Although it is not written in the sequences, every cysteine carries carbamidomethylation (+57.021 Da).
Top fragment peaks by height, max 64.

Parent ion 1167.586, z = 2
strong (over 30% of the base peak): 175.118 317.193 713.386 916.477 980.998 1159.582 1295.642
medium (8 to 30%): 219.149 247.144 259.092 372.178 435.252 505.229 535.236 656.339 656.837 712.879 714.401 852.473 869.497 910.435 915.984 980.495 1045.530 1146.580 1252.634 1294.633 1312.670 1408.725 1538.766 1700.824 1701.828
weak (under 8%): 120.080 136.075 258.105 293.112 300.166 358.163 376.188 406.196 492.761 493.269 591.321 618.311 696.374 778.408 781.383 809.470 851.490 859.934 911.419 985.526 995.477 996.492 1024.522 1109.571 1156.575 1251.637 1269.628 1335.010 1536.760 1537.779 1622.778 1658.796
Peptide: FVEELYELPTEDRPLADAAR
Conf.: confident, 99%
Mods: none | Cleavages seen: 13 of 19 | Protein: Rhoptry protein ROP7 (ROP7, A0A125YN32) | Protein positions: 370-389
Assigned peaks:
| m/z | ion |
|---|---|
| 120.08 | imm. F |
| 136.08 | imm. Y |
| 175.12 | y1 |
| 219.15 | a2 |
| 247.14 | b2 |
| 259.09 | int(EE) |
| 293.11 | int(YE) |
| 300.17 | y3-NH3 |
| 317.19 | y3 |
| 358.16 | int(VEE) |
| 372.18 | int(EEL) |
| 376.19 | b3 |
| 406.20 | int(ELY) |
| 505.23 | b4 |
| 618.31 | b5 |
| 656.34 | y12²⁺ |
| 656.84 | y12²⁺ 13C |
| 696.37 | y7-NH3 |
| 712.88 | y13²⁺ |
| 713.39 | y7 |
| 781.38 | b6 |
| 851.49 | y8-H2O |
| 852.47 | y8-NH3 |
| 859.93 | b14²⁺ |
| 869.50 | y8 |
| 910.44 | b7 |
| 916.48 | b15²⁺ |
| 1294.63 | y12-NH3 |
| 1536.76 | y14-NH3 |
| 1700.82 | b14-H2O |
| 1701.83 | b14-NH3 |

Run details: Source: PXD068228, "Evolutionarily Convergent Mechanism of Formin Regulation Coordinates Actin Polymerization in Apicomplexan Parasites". The sample under study is from Toxoplasma gondii ME49. Experimental condition: strain: ME49; extract: in-gel tryptic digest. Peptides were produced with trypsin as the protease. The instrument used was Orbitrap Eclipse.